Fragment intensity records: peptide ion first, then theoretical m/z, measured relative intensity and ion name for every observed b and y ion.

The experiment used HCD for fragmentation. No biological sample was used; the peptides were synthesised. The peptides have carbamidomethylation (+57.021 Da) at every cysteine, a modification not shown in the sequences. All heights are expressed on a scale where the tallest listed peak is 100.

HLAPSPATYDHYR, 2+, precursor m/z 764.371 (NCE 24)
1. 175.119 2 [y1]
2. 251.150 100 [b2]
3. 322.187 61 [b3]
4. 475.241 19 [y3]
5. 506.272 4 [b5]
6. 511.738 4 [y8++]
7. 555.254 2 [y9++]
8. 603.781 10 [y10++]
9. 639.299 25 [y11++]
10. 695.841 8 [y12++]
11. 753.331 1 [y5]
12. 854.379 1 [y6]
13. 1022.469 9 [y8]
14. 1053.500 8 [b10]
15. 1109.501 3 [y9]
16. 1190.559 1 [b11]
17. 1206.554 94 [y10]
18. 1277.591 72 [y11]
19. 1353.622 1 [b12]
20. 1390.675 6 [y12]

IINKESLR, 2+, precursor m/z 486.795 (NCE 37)
1. 175.119 15 [y1]
2. 227.175 9 [b2]
3. 288.203 2 [y2]
4. 316.690 6 [y5++]
5. 341.218 1 [b3]
6. 373.711 15 [y6++]
7. 375.235 20 [y3]
8. 430.253 8 [y7++]
9. 504.278 35 [y4]
10. 632.373 29 [y5]
11. 746.416 100 [y6]
12. 859.500 18 [y7]

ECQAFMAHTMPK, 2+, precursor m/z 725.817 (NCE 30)
1. 147.113 13 [y1]
2. 244.166 97 [y2]
3. 290.081 46 [b2]
4. 375.206 29 [y3]
5. 418.139 24 [b3]
6. 476.254 27 [y4]
7. 489.176 8 [b4]
8. 613.313 43 [y5]
9. 661.296 8 [y11++]
10. 684.350 55 [y6]
11. 815.390 71 [y7]
12. 962.459 100 [y8]
13. 1033.496 83 [y9]
14. 1076.429 8 [b9]
15. 1161.554 34 [y10]
16. 1207.469 7 [b10]

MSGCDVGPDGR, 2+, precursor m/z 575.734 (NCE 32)
1. 175.119 2 [y1]
2. 219.080 17 [b2]
3. 232.140 35 [y2]
4. 276.101 4 [b3]
5. 347.167 2 [y3]
6. 436.132 3 [b4]
7. 438.187 4 [y8++]
8. 444.220 18 [y4]
9. 466.698 1 [y9++]
10. 501.242 100 [y5]
11. 510.214 3 [y10++]
12. 551.159 8 [b5]
13. 600.310 37 [y6]
14. 650.227 2 [b6]
15. 715.337 36 [y7]
16. 875.368 11 [y8]
17. 932.389 49 [y9]
18. 1019.421 38 [y10]

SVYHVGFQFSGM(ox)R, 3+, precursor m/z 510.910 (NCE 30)
1. 175.119 9 [y1]
2. 187.108 32 [b2]
3. 233.608 10 [y4++]
4. 307.142 9 [y5++]
5. 322.154 8 [y2]
6. 371.171 1 [y6++]
7. 379.176 43 [y3]
8. 395.698 5 [b7++]
9. 459.727 7 [b8++]
10. 466.208 100 [y4]
11. 487.230 18 [b4]
12. 533.261 2 [b9++]
13. 586.298 21 [b5]
14. 591.280 12 [y10++]
15. 605.288 3 [b11++]
16. 613.276 89 [y5]
17. 643.320 28 [b6]
18. 672.811 28 [y11++]
19. 741.335 8 [y6]
20. 790.388 34 [b7]
21. 888.403 1 [y7]
22. 918.447 30 [b8]
23. 945.425 12 [y8]
24. 1044.493 11 [y9]
25. 1065.515 2 [b9]

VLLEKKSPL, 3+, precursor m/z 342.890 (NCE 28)
1. 132.102 23 [y1]
2. 213.160 8 [b2]
3. 229.155 40 [y2]
4. 286.692 4 [y5++]
5. 316.187 15 [y3]
6. 351.213 11 [y6++]
7. 407.755 100 [y7++]
8. 444.282 18 [y4]
9. 455.286 8 [b4]
10. 464.297 97 [y8++]
11. 572.377 36 [y5]
12. 701.419 52 [y6]
13. 814.503 14 [y7]

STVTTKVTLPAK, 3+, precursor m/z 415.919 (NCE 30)
1. 147.113 53 [y1]
2. 158.105 3 [y3++]
3. 189.087 44 [b2]
4. 218.150 15 [y2]
5. 315.203 100 [y3]
6. 378.753 21 [y7++]
7. 428.287 16 [y4]
8. 429.276 20 [y8++]
9. 479.800 68 [y9++]
10. 529.334 97 [y5]
11. 579.858 9 [y11++]
12. 628.403 47 [y6]
13. 717.414 9 [b7]
14. 756.498 23 [y7]
15. 857.545 21 [y8]
16. 958.593 12 [y9]

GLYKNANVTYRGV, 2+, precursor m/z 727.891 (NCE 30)
1. 171.113 4 [b2]
2. 334.176 11 [b3]
3. 494.272 7 [y4]
4. 561.307 55 [y10++]
5. 576.314 9 [b5]
6. 595.320 30 [y5]
7. 642.838 43 [y11++]
8. 647.351 6 [b6]
9. 669.352 4 [b12++]
10. 694.388 11 [y6]
11. 699.380 5 [y12++]
12. 808.431 26 [y7]
13. 879.468 50 [y8]
14. 993.511 100 [y9]
15. 1121.606 22 [y10]
16. 1284.670 5 [y11]

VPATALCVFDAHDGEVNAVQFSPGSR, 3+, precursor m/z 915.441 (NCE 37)
1. 175.119 31 [y1]
2. 197.128 63 [b2]
3. 252.132 45 [y5++]
4. 262.151 4 [y2]
5. 268.166 28 [b3]
6. 319.172 8 [y3]
7. 369.213 12 [b4]
8. 416.225 86 [y4]
9. 440.250 12 [b5]
10. 503.257 54 [y5]
11. 553.334 6 [b6]
12. 650.326 58 [y6]
13. 674.336 3 [y13++]
14. 699.330 4 [b13++]
15. 713.365 4 [b7]
16. 778.384 100 [y7]
17. 792.362 6 [b15++]
18. 800.379 23 [y15++]
19. 835.898 8 [y16++]
20. 877.453 52 [y8]
21. 893.411 9 [y17++]
22. 948.490 38 [y9]
23. 966.945 12 [y18++]
24. 1062.533 69 [y10]
25. 1074.529 5 [b10]
26. 1096.495 10 [y20++]
27. 1153.037 5 [y21++]
28. 1161.601 47 [y11]
29. 1274.598 5 [y24++]
30. 1290.644 13 [y12]
31. 1347.665 70 [y13]
32. 1462.692 50 [y14]
33. 1583.716 5 [b15]
34. 1599.751 22 [y15]
35. 1670.788 14 [y16]
36. 1682.784 4 [b16]
37. 1785.815 8 [y17]
38. 1932.883 10 [y18]